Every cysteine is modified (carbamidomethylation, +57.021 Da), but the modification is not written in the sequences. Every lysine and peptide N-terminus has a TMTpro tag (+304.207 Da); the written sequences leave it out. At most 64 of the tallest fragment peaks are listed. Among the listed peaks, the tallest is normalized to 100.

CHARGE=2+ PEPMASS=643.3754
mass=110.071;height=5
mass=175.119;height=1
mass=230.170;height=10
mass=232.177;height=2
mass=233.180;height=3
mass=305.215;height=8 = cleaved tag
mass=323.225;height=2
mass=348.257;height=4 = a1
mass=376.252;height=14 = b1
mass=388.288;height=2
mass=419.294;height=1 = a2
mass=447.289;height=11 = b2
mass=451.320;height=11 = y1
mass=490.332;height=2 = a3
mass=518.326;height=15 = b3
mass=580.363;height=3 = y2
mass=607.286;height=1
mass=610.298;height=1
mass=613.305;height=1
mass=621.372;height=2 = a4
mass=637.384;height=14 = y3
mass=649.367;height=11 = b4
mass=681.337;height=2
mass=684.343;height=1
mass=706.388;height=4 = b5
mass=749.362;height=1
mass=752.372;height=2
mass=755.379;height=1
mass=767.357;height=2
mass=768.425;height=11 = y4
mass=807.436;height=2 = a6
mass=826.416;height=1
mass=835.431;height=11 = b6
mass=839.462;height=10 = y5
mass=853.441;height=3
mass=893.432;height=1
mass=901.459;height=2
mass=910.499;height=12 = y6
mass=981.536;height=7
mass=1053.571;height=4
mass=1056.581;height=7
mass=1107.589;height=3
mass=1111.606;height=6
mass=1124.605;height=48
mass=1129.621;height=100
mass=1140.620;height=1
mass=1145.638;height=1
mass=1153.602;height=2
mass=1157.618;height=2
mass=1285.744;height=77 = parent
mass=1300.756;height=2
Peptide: AAAMGEK
Conf.: 0.99
Modified residues: only the fixed ones
Chemical formula: C43[13C]14H98N10[15N]4O16S
Precursor mass error: +0.4 ppm
Backbone bonds with an ion: 6 of 6
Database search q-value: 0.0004
Protein: Kinase suppressor of ras 1 (Ksr1, A0A8I6AAT0)
Location: 8-14
Observed mass: 1284.736 Da
Residues the ladder does not order: none

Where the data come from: The sample was sourced from Rattus norvegicus. Conditions of this sample: material: hippocampus; time: young adult (8 weeks old at start); tmt mix: ethanol gavage and water gavage rats; fraction: 4. The peptides come from proteins digested with trypsin. The instrument in this experiment was Q Exactive HF.